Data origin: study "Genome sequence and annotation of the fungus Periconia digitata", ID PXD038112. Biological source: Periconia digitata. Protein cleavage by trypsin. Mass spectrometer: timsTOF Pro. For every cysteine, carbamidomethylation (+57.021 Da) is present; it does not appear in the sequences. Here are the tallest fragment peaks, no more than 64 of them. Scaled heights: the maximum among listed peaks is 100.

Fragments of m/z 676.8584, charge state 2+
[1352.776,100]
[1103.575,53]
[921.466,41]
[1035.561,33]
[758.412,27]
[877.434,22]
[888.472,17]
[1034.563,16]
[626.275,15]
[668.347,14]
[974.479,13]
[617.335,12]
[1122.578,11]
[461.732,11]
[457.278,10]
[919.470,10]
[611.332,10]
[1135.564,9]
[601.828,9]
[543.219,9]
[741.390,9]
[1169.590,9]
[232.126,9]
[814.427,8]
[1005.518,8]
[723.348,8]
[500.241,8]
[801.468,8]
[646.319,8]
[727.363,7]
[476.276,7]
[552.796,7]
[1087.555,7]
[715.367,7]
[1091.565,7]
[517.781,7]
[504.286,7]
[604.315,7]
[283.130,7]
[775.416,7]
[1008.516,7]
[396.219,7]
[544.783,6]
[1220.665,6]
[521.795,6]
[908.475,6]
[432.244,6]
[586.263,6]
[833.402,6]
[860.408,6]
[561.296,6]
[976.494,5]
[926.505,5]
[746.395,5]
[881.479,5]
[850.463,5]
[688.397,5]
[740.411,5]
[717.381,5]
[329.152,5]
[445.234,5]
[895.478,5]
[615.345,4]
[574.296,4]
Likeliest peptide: LAYKPGQYISVN
Confidence: secure, 99%
Modifications: none; Mass error: -8.4 ppm; Bond coverage: 8 of 11; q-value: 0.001; Precursor neutral mass: 1351.702 Da
What each peak is: {"232.126": "y2", "432.244": "y4", "723.348": "y6", "877.434": "y8", "1005.518": "y9", "476.276": "b4", "758.412": "b7", "921.466": "b8", "1034.563": "b9", "517.781": "b9^2", "561.296": "b10^2", "1220.665": "b11", "860.408": "y8-NH3", "740.411": "b7-H2O", "741.390": "b7-NH3", "1103.575": "b10-H2O", "552.796": "b10-NH3^2", "601.828": "b11-H2O^2", "668.347": "precursor-NH3^2"}